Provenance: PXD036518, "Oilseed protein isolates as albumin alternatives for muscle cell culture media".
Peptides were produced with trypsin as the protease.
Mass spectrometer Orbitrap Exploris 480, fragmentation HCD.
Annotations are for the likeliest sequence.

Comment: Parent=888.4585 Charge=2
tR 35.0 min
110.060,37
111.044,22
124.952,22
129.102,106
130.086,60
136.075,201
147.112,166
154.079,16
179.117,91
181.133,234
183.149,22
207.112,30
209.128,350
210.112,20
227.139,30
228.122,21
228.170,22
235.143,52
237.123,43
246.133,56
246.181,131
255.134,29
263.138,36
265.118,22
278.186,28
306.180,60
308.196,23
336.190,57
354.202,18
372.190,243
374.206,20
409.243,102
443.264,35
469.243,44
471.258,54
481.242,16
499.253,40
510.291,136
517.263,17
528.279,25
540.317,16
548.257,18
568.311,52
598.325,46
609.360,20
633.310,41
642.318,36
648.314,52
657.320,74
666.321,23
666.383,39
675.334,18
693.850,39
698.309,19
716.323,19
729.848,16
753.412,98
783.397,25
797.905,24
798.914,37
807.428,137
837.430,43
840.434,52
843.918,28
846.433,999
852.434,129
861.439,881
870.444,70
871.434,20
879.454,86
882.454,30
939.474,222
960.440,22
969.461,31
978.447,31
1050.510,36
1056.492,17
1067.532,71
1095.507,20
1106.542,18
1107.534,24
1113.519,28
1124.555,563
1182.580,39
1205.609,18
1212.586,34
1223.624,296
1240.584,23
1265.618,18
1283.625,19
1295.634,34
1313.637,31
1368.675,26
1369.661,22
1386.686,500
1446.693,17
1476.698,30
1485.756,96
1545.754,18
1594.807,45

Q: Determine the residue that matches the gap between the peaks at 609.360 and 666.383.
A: Peak-to-peak difference 57.023; matches glycine (G), residue mass 57.021.

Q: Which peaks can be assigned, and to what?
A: 147.112 [y(1)] | 246.181 [y(2)] | 409.243 [y(3)] | 510.291 [y(4)] | 609.360 [y(5)] | 666.383 [y(6)] | 753.412 [y(7)] | 882.454 [y(8)] | 939.474 [y(9)] | 1067.532 [y(10)] | 1124.555 [y(11)] | 1223.624 [y(12)] | 1386.686 [y(13)] | 693.850 [y(13)++] | 1485.756 [y(14)] | 837.430 [b(6)] | 129.102 [y(1)-H2O] | 130.086 [y(1)-NH3] | 228.170 [y(2)-H2O] | 1050.510 [y(10)-NH3] | 1106.542 [y(11)-H2O] | 1107.534 [y(11)-NH3] | 1205.609 [y(12)-H2O] | 1368.675 [y(13)-H2O] | 1369.661 [y(13)-NH3] | 675.334 [b(12)-H2O++] | 879.454 [precursor-H2O++] | 136.075 [imm. Y]

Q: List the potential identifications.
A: K(+162.05)VYVGQGESGVTYVK - 0.90

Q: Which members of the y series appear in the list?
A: y1, y2, y3, y4, y5, y6, y7, y8, y9, y10, y11, y12, y13 and y14.